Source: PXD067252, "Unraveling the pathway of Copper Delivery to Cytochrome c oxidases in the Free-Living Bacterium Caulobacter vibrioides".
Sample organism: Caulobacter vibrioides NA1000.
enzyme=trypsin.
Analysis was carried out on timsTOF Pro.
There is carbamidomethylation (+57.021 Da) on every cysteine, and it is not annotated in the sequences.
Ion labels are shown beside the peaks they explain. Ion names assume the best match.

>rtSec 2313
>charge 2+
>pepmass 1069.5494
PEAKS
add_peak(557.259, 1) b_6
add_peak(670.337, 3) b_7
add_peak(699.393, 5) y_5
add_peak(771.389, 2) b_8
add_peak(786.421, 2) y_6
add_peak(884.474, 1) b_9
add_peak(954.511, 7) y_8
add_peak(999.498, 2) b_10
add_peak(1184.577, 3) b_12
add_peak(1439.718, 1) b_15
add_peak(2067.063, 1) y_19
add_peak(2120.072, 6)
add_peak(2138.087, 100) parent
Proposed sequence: APTEGTITLDGQPASPQLWR (0.90)
Modifications: none
Calculated mass: 2137.0804 Da
Precursor error: +1.8 ppm
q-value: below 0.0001
Protein match: Type I secretion protein CdzA, transmembrane ATPase/peptidase (cdzA, A0A0H3C646)
Position in protein: 550-569
Measured neutral mass: 2137.084 Da